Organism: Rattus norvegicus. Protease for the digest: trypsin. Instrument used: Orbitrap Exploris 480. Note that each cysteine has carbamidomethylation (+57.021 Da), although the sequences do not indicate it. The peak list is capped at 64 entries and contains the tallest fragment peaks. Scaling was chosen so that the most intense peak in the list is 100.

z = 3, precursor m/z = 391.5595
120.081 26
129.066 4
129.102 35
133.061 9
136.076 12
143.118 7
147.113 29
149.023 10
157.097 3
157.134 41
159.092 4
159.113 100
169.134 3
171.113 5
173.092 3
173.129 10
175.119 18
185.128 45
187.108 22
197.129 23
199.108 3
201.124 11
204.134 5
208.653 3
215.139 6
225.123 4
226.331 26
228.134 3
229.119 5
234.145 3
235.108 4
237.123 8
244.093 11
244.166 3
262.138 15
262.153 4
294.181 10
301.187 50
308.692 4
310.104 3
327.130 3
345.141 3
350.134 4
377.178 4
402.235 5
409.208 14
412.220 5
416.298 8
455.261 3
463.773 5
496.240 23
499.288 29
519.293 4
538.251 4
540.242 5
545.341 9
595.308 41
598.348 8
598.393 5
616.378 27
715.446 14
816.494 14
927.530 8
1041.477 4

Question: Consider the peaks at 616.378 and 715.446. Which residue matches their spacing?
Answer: It works out to 99.068, which fits valine (V) (residue mass 99.068).

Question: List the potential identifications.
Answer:
  LDQTVAELKR | 0.99

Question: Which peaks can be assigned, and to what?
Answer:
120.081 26 ?
129.066 4 ?
129.102 35 ?
133.061 9 ?
136.076 12 ?
143.118 7 ?
147.113 29 ?
149.023 10 ?
157.097 3 ?
157.134 41 ?
159.092 4 ?
159.113 100 ?
169.134 3 ?
171.113 5 ?
173.092 3 ?
173.129 10 ?
175.119 18 y1
185.128 45 ?
187.108 22 ?
197.129 23 ?
199.108 3 ?
201.124 11 a2
204.134 5 ?
208.653 3 y3 2+
215.139 6 ?
225.123 4 ?
226.331 26 ?
228.134 3 ?
229.119 5 b2
234.145 3 ?
235.108 4 ?
237.123 8 ?
244.093 11 ?
244.166 3 ?
262.138 15 ?
262.153 4 ?
294.181 10 ?
301.187 50 ?
308.692 4 y5 2+
310.104 3 ?
327.130 3 ?
345.141 3 ?
350.134 4 ?
377.178 4 ?
402.235 5 ?
409.208 14 ?
412.220 5 ?
416.298 8 y3
455.261 3 ?
463.773 5 y8-H2O 2+
496.240 23 ?
499.288 29 ?
519.293 4 ?
538.251 4 ?
540.242 5 ?
545.341 9 y4
595.308 41 ?
598.348 8 ?
598.393 5 ?
616.378 27 y5
715.446 14 y6
816.494 14 y7
927.530 8 y8-NH3
1041.477 4 ?

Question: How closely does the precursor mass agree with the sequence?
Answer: The theoretical value, m/z 391.5593, yields a relative error of +0.5 ppm.

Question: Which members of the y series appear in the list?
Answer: y1, y3, y4, y5, y6 and y7.

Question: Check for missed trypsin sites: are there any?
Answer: After K9; 1 in total.